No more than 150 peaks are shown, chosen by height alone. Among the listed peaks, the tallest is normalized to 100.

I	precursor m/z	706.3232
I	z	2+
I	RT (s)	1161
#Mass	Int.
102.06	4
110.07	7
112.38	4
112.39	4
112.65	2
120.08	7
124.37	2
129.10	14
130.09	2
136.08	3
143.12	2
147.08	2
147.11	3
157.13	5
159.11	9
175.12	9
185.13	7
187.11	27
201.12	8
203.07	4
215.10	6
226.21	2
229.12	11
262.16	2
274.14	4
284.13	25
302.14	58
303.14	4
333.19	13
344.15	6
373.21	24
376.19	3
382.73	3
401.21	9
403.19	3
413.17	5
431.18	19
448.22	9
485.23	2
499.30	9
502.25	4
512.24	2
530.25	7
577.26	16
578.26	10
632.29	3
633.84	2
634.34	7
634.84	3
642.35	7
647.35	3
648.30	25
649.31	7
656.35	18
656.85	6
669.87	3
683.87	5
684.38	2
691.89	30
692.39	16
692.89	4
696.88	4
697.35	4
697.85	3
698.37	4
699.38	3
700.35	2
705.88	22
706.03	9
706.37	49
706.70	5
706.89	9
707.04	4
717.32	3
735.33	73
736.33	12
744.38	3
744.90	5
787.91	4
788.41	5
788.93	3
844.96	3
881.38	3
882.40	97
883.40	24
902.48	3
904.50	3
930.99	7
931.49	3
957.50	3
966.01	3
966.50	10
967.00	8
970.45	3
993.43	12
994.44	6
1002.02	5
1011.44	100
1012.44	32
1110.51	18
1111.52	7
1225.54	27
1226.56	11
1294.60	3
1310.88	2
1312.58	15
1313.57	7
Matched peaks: y1 = 175.12 | y2 = 262.16 | y3 = 333.19 | y4 = 448.22 | y5 = 577.26 | y6 = 648.30 | y7 = 735.33 | y8 = 882.40 | y9 = 1011.44 | y10 = 1110.51 | y11 = 1225.54 | b2 = 187.11 | b3 = 302.14 | b4 = 401.21 | b5 = 530.25 | y7-H2O = 717.32 | y9-H2O = 993.43 | b3-H2O = 284.13 | a2 = 159.11 | a3 = 274.14 | a4 = 373.21 | a5 = 502.25 | internal VE-CO = 201.12 | internal SD = 203.07 | internal DV = 215.10 | internal VE = 229.12 | internal DVE = 344.15 | internal VEF = 376.19 | internal SDVE = 431.18 | E immonium = 102.06 | F immonium = 120.08 | b3 isotope = 303.14 | y7 isotope = 736.33 | y8 isotope = 883.40 | y9 isotope = 1012.44 | y10 isotope = 1111.52
Suggested sequence: VSDVEFSAEDASR (confidence 99%)
PTMs: none
Formula: C58H90N16O25
Explained intensity: 62%
Bond coverage: 11 of 12
Observed mass: 1410.632 Da
Specificity: one end was not made by the enzyme
Order not fixed by the main ion series: V1-S2

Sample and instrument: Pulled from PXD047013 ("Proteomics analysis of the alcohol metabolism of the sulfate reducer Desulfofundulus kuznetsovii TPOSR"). Sample source (organism): Desulfofundulus sp. TPOSR. Sample details: strain: TPOSR (DSM 110707); genome: GCF_011393055.1; material: cells; treatment: methanol (20 mM) as electron donor; time: mid-exponential phase. The digesting enzyme was trypsin. Fragmentation by HCD; spectra measured on Orbitrap Exploris 480.